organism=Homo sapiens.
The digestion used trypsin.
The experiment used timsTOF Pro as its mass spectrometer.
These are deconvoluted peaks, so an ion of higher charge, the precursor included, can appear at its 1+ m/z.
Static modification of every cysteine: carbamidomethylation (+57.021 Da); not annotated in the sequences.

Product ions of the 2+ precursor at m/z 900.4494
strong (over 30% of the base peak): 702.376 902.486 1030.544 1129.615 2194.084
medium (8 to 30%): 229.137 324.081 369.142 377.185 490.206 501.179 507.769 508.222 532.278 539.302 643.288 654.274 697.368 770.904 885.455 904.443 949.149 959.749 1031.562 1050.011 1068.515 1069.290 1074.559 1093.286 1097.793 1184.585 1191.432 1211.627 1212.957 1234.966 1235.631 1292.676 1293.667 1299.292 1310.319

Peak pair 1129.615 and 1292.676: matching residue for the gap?
Delta = 163.061; match: tyrosine (Y) (residue mass 163.063).

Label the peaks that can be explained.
{"b4-H2O": 490.206, "b4": 508.222, "y4": 539.302, "y11++": 697.368, "y5": 702.376, "y12++": 770.904, "y7-NH3": 885.455, "y7": 902.486, "y8": 1030.544, "y9": 1129.615, "y10": 1292.676}

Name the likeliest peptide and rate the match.
- CVFTYVQSLYNHLR (99%)

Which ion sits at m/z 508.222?
At m/z 508.222 the ion is b4, which denotes the first 4 residues (CVFT), charge 1+.

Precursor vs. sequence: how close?
Calculation gives m/z 900.4485, hence an error of +1.0 ppm.

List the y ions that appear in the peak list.
y4, y5, y7, y8, y9, y10, y11 and y12.

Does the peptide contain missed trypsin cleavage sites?
No missed cleavages.